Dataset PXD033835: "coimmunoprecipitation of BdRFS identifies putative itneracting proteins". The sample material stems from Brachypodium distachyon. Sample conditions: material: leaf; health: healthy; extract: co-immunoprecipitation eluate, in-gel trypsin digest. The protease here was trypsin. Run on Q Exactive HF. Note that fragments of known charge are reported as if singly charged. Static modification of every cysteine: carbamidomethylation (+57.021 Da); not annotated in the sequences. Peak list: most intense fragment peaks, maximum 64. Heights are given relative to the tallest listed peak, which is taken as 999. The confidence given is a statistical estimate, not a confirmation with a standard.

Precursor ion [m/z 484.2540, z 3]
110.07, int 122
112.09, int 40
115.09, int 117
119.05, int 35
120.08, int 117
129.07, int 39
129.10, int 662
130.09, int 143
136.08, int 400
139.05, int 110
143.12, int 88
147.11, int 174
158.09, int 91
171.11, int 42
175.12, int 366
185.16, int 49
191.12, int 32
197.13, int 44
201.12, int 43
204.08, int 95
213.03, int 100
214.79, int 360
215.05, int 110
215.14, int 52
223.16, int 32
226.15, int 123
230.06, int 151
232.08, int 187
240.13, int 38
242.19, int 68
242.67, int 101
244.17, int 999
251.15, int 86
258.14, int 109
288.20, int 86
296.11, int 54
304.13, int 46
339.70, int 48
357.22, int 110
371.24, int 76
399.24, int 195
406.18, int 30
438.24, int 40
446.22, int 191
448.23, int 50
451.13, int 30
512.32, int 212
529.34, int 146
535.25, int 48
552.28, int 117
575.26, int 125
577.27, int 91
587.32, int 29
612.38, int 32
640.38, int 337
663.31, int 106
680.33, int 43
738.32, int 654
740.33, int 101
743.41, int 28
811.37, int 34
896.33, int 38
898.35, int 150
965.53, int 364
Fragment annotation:
mz,ion
129.10,y1-H2O
136.08,Imm-Y
640.38,b5
512.32,b4
399.24,b3
147.11,y1
130.09,y1-NH3
552.28,y4
258.14,y2-NH3
663.31,y5-NH3
371.24,a3
535.25,y4-NH3
680.33,y5
112.09,Imm-R-NH3
438.24,y3
811.37,y6
191.12,b3-H2O++
406.18,internal QNY
Hits:
1. LREIQMQNYQK | 0.99
Molecular formula: C62H103N19O19S | Error: +0.2 ppm | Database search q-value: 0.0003 | From protein: PDZ domain-containing protein (LOC100821847, I1H3B2) | Order not fixed by the main ion series: L1-E3, Y9-Q10